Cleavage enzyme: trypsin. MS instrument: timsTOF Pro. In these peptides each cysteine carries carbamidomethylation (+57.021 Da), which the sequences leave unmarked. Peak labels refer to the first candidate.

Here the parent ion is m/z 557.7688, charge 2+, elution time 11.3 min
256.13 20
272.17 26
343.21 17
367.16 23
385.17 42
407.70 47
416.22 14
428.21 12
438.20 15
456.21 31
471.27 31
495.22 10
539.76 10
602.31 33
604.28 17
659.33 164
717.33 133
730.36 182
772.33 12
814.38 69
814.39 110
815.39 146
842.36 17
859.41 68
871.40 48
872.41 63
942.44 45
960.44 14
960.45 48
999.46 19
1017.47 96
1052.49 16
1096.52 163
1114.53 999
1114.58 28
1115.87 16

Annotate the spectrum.
p 1114.53 | y7 730.36 | y6 659.33 | y10 1017.47 | y8 859.41 | y9 960.45 | y9-H2O 942.44 | b4 385.17 | y5 602.31 | b5 456.21 | y4 471.27 | y2 272.17 | b4-H2O 367.16 | b3 256.13 | y10-H2O 999.46 | y3 343.21 | b5-H2O 438.20 | b8 772.33 | b6-H2O 495.22

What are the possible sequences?
- PGTEAGMQAPR, firm, 99%

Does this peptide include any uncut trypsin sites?
Zero.

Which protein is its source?
Thioredoxin domain (Amuc_0147, B2ULU7), residues 286 to 296.

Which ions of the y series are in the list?
y2, y3, y4, y5, y6, y7, y8, y9 and y10.

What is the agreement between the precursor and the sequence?
m/z calculated: 557.7691. Resulting error: -0.6 ppm.